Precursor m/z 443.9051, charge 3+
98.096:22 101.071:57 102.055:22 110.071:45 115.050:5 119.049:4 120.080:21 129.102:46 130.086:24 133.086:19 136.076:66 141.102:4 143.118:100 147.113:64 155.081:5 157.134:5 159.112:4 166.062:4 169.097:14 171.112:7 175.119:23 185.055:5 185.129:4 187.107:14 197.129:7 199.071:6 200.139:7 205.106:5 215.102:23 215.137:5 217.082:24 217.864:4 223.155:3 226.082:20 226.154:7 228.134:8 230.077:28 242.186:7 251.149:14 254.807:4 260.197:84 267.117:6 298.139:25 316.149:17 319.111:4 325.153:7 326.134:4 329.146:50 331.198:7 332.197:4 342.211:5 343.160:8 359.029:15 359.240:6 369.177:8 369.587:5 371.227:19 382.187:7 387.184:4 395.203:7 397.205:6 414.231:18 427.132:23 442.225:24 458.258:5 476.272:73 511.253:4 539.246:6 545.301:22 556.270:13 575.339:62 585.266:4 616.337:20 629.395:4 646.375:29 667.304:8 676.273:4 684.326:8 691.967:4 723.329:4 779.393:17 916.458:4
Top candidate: VDNLNQAVSEIK
Conf.: 99%
Precursor mass error: -0.1 ppm
Explained intensity: 50%
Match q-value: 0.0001
Source protein: Cag pathogenicity island protein (cagA, Q9RF16)
Observed mass: 1328.693 Da
Residues whose order the peaks leave open: V1-D2, S9-E10
Fragment annotation: 147.113 -> y1, 260.197 -> y2, 476.272 -> y4, 575.339 -> y5, 646.375 -> y6, 215.102 -> b2, 329.146 -> b3, 442.225 -> b4, 556.270 -> b5, 684.326 -> b6, 129.102 -> y1-H2O, 130.086 -> y1-NH3, 242.186 -> y2-H2O, 371.227 -> y3-H2O, 458.258 -> y4-H2O, 539.246 -> b5-NH3, 667.304 -> b6-NH3, 187.107 -> a2, 414.231 -> a4, 298.139 -> internal-VSE-H2O, 316.149 -> internal-VSE, 343.160 -> internal-DNL, 387.184 -> internal-AVSE, 101.071 -> immonium Q, 102.055 -> immonium E

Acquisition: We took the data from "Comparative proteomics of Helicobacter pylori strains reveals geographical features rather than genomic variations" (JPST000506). Proteins were digested with trypsin.